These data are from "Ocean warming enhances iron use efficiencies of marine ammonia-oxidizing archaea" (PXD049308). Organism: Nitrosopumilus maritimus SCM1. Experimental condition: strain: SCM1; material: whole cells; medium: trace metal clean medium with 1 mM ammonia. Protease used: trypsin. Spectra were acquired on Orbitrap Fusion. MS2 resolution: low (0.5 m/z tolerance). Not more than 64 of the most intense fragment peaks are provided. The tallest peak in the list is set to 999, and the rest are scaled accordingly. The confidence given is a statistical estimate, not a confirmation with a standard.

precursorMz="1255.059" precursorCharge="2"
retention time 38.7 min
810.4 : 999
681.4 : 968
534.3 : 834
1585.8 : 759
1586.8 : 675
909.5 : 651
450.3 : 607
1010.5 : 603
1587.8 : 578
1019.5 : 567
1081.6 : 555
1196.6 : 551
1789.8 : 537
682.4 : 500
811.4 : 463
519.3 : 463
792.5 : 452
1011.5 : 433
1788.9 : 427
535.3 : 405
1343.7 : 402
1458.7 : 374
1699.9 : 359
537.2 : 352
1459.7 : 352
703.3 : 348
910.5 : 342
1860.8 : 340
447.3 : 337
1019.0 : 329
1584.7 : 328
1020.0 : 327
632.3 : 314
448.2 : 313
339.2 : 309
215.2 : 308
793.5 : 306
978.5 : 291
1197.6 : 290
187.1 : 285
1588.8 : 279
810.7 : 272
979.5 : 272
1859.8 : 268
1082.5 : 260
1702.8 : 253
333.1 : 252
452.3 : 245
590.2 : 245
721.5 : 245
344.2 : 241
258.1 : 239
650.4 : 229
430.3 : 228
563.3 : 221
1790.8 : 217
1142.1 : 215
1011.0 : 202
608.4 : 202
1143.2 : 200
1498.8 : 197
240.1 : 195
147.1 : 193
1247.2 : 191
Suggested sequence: AISGTGYASNEDFDATVEFSNGEK, 99%
Chemical formula: C107H157N27O43
Theoretical neutral mass: 2508.0929 Da
Share of listed intensity explained: 55%
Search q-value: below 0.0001
From protein: Uncharacterized protein (Nmar_0478, A9A188)
Protein positions: 255-278
Observed mass: 2508.103 Da
Residues whose order the peaks leave open: A1-T5, G6-Y7, S9-N10, G22-E23
Marked peaks:
y7 810.4
y6 681.4
y5 534.3
y8 909.5
y9 1010.5
y14 1587.8
y10 1081.6
y11 1196.6
y16 M+1 1789.8
y6 M+1 682.4
y7-H2O 792.5
y16 1788.9
y12 1343.7
y13 1458.7
b17 1699.9
y13 M+1 1459.7
b8-H2O 703.3
y8 M+1 910.5
y17 M+1 1860.8
y4 447.3
b7-H2O 632.3
y11 M+1 1197.6
y14 M+1 1588.8
y17 1859.8
y10 M+1 1082.5
y3 333.1
b8 721.5
y2-H2O 258.1
b7 650.4
b5 430.3
y1 147.1